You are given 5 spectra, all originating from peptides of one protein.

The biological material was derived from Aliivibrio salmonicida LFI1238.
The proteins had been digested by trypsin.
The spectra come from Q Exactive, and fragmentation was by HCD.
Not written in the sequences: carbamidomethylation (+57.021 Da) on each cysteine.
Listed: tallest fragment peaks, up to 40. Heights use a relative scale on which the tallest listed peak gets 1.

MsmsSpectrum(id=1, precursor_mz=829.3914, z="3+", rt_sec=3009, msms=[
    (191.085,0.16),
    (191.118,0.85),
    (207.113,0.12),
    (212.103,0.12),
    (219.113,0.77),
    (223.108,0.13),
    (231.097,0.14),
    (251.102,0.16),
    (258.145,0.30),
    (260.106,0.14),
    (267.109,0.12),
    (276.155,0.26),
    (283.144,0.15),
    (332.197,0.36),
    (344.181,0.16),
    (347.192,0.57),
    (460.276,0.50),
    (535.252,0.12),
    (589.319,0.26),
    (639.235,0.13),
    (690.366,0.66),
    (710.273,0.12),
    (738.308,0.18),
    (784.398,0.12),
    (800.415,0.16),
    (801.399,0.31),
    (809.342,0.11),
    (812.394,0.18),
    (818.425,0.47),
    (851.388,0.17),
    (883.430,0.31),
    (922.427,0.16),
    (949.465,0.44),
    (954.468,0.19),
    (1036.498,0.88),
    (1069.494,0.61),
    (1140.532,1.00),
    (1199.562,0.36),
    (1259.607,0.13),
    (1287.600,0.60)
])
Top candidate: AFLVDEHAADAFYSMQTELAEK (0.99)
Ion assignments: {"191.12": "a2", "219.11": "b2", "223.11": "internal YS-CO", "231.10": "internal TE", "251.10": "internal YS", "258.15": "y2-H2O", "260.11": "internal MQ", "267.11": "internal EH", "276.16": "y2", "332.20": "b3", "344.18": "internal TEL", "347.19": "y3", "460.28": "y4", "535.25": "b10++", "589.32": "y5", "690.37": "y6", "784.40": "a7", "800.42": "y7-H2O", "801.40": "y7-NH3", "812.39": "b7", "818.43": "y7", "883.43": "b8", "949.47": "y8", "954.47": "b9", "1036.50": "y9", "1069.49": "b10", "1140.53": "b11", "1199.56": "y10", "1259.61": "a12", "1287.60": "b12"}

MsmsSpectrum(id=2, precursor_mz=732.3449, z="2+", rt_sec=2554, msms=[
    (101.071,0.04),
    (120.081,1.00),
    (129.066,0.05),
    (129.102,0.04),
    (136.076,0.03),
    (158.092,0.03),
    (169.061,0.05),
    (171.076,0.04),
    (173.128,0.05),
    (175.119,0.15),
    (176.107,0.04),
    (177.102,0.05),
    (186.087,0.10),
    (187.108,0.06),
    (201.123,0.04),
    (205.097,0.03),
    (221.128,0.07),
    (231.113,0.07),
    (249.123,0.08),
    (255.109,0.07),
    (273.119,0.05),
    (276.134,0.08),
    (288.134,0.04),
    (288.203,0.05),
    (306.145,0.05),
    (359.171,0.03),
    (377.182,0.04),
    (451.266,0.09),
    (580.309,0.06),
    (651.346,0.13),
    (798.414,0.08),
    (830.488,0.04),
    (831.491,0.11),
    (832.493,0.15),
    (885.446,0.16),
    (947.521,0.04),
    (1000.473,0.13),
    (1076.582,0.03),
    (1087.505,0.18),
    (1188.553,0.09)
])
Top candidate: AGFTSDSFAEYLR (0.99)
Ion assignments: {"101.07": "a2", "120.08": "imm(F)", "129.07": "b2", "136.08": "imm(Y)", "158.09": "y1-NH3", "175.12": "y1", "177.10": "internal GF-CO", "205.10": "internal GF", "221.13": "internal FT-CO", "231.11": "internal FT-H2O", "249.12": "internal FT", "276.13": "b3", "288.13": "internal GFT-H2O", "288.20": "y2", "306.15": "internal GFT", "359.17": "b4-H2O", "377.18": "b4", "451.27": "y3", "580.31": "y4", "651.35": "y5", "798.41": "y6", "885.45": "y7", "1000.47": "y8", "1087.51": "y9", "1188.55": "y10"}

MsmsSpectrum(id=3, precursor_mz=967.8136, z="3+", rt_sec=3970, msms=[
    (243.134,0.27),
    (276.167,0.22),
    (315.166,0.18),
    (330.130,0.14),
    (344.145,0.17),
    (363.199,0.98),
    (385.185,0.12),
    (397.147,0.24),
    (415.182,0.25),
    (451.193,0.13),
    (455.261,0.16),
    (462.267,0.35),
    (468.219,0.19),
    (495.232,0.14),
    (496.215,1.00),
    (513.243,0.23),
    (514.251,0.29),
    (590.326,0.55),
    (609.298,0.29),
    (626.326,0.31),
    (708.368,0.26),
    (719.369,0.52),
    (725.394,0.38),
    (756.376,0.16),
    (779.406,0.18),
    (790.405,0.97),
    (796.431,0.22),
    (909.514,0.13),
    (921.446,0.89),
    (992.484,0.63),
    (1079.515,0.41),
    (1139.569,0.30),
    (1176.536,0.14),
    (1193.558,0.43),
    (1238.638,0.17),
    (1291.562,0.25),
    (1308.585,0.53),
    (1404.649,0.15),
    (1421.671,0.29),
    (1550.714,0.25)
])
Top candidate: QGNNVIVALDDVLELDNSAMAEQVSTR (0.99)
Ion assignments: {"243.13": "internal LE", "276.17": "y2", "315.17": "internal QVS", "330.13": "internal DDV", "344.15": "internal LDD", "363.20": "y3", "385.19": "internal GNNV", "397.15": "b4-NH3", "415.18": "internal ALDD", "462.27": "y4", "495.23": "b5-H2O", "496.22": "b5-NH3", "513.24": "b5", "590.33": "y5", "609.30": "b6-NH3", "626.33": "b6", "708.37": "b7-NH3", "719.37": "y6", "725.39": "b7", "779.41": "b8-NH3", "790.41": "y7", "796.43": "b8", "909.51": "b9", "921.45": "y8", "992.48": "y9", "1079.52": "y10", "1139.57": "b11", "1176.54": "y11-NH3", "1193.56": "y11", "1238.64": "b12", "1291.56": "y12-NH3", "1308.59": "y12", "1404.65": "y13-NH3", "1421.67": "y13", "1550.71": "y14"}

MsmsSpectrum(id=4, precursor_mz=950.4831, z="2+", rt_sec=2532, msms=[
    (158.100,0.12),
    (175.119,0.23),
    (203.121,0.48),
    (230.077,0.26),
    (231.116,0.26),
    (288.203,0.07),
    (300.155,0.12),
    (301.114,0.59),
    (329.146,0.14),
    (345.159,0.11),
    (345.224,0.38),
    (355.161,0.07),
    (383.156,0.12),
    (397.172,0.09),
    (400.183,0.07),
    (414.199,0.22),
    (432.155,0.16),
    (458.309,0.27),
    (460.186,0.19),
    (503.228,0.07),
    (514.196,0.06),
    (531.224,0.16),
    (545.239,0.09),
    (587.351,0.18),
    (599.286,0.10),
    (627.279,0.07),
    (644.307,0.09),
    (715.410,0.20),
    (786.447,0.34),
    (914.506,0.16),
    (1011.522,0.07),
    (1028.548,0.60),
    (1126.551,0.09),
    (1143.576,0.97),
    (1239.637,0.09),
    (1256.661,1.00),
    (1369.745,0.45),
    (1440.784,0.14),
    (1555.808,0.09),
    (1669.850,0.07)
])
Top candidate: MVNDALLDNQAQELGLR (0.99)
Ion assignments: {"175.12": "y1", "203.12": "a2", "230.08": "internal ND", "231.12": "b2", "288.20": "y2", "300.16": "internal DAL", "301.11": "internal NDA", "329.15": "internal VND", "345.16": "b3", "345.22": "y3", "400.18": "internal VNDA", "414.20": "internal NDAL", "458.31": "y4", "460.19": "b4", "503.23": "a5", "514.20": "b5-NH3", "531.22": "b5", "587.35": "y5", "627.28": "b6-NH3", "644.31": "b6", "715.41": "y6", "786.45": "y7", "914.51": "y8", "1011.52": "y9-NH3", "1028.55": "y9", "1126.55": "y10-NH3", "1143.58": "y10", "1239.64": "y11-NH3", "1256.66": "y11", "1369.75": "y12", "1440.78": "y13", "1555.81": "y14", "1669.85": "y15"}

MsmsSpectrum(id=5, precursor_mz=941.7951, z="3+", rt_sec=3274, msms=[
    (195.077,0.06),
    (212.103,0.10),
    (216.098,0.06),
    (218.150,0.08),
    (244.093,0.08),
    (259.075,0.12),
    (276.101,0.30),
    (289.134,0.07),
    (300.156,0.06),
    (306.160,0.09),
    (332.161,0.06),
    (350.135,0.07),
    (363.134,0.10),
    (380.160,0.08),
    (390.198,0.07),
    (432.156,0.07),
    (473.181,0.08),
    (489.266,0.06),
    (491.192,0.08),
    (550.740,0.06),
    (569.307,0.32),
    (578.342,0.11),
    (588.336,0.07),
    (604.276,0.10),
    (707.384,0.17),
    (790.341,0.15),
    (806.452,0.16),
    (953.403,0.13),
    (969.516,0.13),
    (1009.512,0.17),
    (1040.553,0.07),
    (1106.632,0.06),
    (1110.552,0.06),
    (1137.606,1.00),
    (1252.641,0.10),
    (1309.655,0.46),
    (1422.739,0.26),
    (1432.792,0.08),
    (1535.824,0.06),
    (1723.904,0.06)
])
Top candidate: M[+15.9949]QSQLGEYFSTLLGDPAYVEQFRK (0.99)
Ion assignments: {"212.10": "b2-CH4SO", "216.10": "internal QS", "259.08": "b2-NH3", "276.10": "b2", "300.16": "internal LGE", "332.16": "internal PAY", "350.14": "internal GEY", "363.13": "b3", "473.18": "b4-H2O", "491.19": "b4", "569.31": "y9++", "578.34": "y4", "604.28": "b5", "707.38": "y5", "790.34": "b7", "806.45": "y6", "953.40": "b8", "969.52": "y7", "1040.55": "y8", "1110.55": "y19++", "1137.61": "y9", "1252.64": "y10", "1309.66": "y11", "1422.74": "y12", "1535.82": "y13", "1723.90": "y15"}

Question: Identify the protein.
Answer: Periplasmic chaperone PpiD (VSAL_I0823, B6EHK8).

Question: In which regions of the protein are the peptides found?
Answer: MQSQLGEYFSTLLGDPAYVEQFRK (66-89), MVNDALLDNQAQELGLR (95-111), AGFTSDSFAEYLR (145-157), AFLVDEHAADAFYSMQTELAEK (378-399), QGNNVIVALDDVLELDNSAMAEQVSTR (562-588).

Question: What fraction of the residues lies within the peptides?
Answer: The peptides cover 103 of the 618 residues, i.e. 17%.